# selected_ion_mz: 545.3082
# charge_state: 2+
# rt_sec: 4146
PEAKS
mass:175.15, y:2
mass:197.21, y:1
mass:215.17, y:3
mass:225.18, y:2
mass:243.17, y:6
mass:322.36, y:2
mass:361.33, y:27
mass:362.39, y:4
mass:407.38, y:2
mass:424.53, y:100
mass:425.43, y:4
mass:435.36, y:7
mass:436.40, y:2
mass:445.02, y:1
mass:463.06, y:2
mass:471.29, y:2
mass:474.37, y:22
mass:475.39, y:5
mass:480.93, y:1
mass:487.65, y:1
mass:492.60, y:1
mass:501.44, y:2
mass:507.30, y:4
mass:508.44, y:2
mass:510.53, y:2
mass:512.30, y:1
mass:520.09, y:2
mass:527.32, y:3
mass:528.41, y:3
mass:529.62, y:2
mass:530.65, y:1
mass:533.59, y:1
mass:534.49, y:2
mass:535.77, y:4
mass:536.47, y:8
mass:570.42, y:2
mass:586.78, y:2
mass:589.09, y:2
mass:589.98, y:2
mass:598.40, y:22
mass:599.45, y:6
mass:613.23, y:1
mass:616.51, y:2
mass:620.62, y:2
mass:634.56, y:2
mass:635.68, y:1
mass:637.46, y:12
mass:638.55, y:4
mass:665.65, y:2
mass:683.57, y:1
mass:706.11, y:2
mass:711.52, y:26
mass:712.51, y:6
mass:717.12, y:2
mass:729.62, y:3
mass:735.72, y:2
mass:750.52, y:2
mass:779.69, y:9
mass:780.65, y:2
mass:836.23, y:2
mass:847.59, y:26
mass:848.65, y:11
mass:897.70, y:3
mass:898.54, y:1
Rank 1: ELPLYLWR [very high, 99%]
PTMs: none
Molecular formula: C54H80N12O12
Theoretical neutral mass: 1088.6019 Da
Error: -0.0 ppm
Cleavages seen: 5 of 7
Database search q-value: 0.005
Protein: Ectopic P granules protein 5 homolog (Epg5, Q80TA9)
Residues: 854-861
Precursor neutral mass: 1088.602 Da
Order not shown by the fragments: E1-L2, P3-L4
Peak annotations: y6^2+ 424.53 | y2 361.33 | y6 847.59 | b6-H2O 711.52 | b5-H2O 598.40 | y3 474.37 | y4 637.46 | y6 13C 848.65 | prec-H2O^2+ 536.47 | b4-H2O 435.36 | b2 243.17 | y3 13C 475.39 | y4 13C 638.55 | y2 13C 362.39 | b7-H2O 897.70 | a2 215.17 | b6 729.62 | y1 175.15 | b4-H2O 13C 436.40 | b7-H2O 13C 898.54

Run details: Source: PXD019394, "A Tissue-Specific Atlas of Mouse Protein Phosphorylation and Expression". The analysed material came from Mus musculus. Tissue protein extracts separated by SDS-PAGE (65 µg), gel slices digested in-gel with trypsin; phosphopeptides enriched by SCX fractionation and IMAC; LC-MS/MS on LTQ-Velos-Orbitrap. The sample: run type: fraction series; material: brain; extract: whole proteome, in-gel tryptic digest; fraction: 2. Cleaved with trypsin. The fragments were produced by CID. Low-resolution MS/MS; allow 0.5 m/z on fragment masses.